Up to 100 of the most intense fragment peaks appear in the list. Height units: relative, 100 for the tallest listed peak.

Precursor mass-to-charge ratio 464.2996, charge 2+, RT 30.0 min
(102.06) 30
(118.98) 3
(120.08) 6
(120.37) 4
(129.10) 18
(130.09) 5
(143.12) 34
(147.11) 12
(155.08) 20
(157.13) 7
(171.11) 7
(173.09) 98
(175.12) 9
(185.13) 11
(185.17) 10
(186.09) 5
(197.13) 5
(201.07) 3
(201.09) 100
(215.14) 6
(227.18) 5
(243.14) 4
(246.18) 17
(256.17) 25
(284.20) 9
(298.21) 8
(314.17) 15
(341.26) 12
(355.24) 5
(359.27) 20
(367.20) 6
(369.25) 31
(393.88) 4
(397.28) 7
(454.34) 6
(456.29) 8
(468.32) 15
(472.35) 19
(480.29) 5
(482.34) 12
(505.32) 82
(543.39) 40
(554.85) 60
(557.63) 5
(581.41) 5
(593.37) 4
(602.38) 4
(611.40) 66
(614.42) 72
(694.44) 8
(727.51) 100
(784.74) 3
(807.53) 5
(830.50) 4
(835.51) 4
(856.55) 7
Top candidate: AELAALLVK
Confidence in the match: 0.99
Alternative assignments: nothing close
Modifications: none
Monoisotopic mass: 926.5801 Da
Mass error: +4.9 ppm
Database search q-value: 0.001
Precursor neutral mass: 926.585 Da
Fragment matches:
immonium E 102.06
y1-H2O 129.10
y1-NH3 130.09
y1 147.11
internal-LA-CO 157.13
a2 173.09
internal-LA 185.13
b2 201.09
internal-EL-CO 215.14
internal-LL 227.18
internal-EL 243.14
y2 246.18
internal-LAA 256.17
internal-ALL 298.21
b3 314.17
y3-H2O 341.26
y3 359.27
b4-H2O 367.20
internal-LAAL 369.25
internal-ALLV 397.28
y4-H2O 454.34
y4 472.35
y5 543.39
y6 614.42
y7 727.51
y8 856.55

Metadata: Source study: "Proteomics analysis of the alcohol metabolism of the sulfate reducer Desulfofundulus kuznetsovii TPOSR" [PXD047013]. Taxonomy: Desulfofundulus sp. TPOSR. Conditions of this sample: strain: TPOSR (DSM 110707); genome: GCF_011393055.1; material: cells; treatment: lactate (20 mM) as electron donor; time: mid-exponential phase. The peptides result from digestion with trypsin. Note that the data were acquired on Orbitrap Exploris 480 with HCD fragmentation.